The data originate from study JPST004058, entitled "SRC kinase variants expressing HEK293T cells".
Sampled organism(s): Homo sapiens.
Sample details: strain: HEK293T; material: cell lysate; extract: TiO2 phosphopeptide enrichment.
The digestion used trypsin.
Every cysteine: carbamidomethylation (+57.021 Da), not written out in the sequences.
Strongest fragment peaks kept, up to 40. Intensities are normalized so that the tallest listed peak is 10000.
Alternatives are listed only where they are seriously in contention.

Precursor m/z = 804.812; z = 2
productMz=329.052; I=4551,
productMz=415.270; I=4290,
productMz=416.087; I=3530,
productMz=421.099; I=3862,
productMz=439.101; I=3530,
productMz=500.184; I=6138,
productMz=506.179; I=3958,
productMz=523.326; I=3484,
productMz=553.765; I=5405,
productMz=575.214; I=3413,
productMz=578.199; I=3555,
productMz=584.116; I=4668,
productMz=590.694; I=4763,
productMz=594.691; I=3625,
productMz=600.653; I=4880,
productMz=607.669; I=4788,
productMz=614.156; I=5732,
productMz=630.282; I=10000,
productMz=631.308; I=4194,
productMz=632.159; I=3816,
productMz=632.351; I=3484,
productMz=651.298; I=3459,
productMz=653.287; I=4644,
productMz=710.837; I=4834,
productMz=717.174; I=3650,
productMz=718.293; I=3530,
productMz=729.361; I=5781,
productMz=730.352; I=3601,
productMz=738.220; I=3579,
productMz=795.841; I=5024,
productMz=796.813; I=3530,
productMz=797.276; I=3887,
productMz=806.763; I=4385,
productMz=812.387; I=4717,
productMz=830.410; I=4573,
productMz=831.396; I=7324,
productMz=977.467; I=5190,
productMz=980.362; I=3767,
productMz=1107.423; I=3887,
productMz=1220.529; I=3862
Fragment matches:
| m/z | ion |
|---|---|
| 630.282 | y6 |
| 729.361 | y7 +V |
| 830.410 | y8 +T |
| 977.467 | y9 +F |
| 553.765 | y10^2 +E |
| 632.159 | b5 |
| 1107.423 | b9 |
| 812.387 | y8-H2O |
| 614.156 | b5-H2O |
Peptide candidates:
* YGDS(+79.97)EFTVQSTTGH - 0.55
* Y(+79.97)GDSEFTVQSTTGH - 0.35
Positional isomers that this scan does not fully resolve.
Protein match: Heterogeneous nuclear ribonucleoprotein F (HNRNPF, P52597)
Organism: Homo sapiens